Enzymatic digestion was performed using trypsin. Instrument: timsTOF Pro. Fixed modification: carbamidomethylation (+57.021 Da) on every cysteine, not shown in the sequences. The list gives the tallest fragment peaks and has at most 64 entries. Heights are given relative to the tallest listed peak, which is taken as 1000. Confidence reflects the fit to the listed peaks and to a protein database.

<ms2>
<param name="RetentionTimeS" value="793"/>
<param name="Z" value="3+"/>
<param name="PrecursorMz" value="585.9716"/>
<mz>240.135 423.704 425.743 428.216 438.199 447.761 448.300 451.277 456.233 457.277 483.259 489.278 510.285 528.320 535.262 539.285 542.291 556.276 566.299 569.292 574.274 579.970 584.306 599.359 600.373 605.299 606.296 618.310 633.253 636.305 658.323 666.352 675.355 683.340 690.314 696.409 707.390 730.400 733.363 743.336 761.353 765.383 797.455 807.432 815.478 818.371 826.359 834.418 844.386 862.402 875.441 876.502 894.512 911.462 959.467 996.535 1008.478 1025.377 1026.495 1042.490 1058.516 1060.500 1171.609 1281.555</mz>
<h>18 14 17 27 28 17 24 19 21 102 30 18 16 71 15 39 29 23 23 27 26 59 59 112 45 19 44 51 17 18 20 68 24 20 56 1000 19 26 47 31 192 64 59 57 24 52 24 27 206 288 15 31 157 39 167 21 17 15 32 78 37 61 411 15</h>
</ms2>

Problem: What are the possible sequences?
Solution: DYKPEGATPTPAAPAAAK
How sure: near certain, 99%
Not ruled out: none

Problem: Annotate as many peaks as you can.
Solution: 457.277: y5, 528.320: y6 +A, 599.359: y7 +A, 696.409: y8 +P, 797.455: y9 +T, 894.512: y10 +P, 447.761: y10++, 675.355: y15++, 690.314: b6, 761.353: b7 +A, 862.402: b8 +T, 959.467: b9 +P, 1060.500: b10 +T, 876.502: y10-H2O, 489.278: y11-H2O++, 618.310: y14-NH3++, 666.352: y15-H2O++, 730.400: y16-H2O++, 743.336: b7-H2O, 844.386: b8-H2O, 1042.490: b10-H2O, 606.296: b12-NH3++, 579.970: parent-H2O+++, 240.135: int. PAA

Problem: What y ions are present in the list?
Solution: y5, y6, y7, y8, y9, y10 and y15.

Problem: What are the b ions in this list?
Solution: b6, b7, b8, b9 and b10.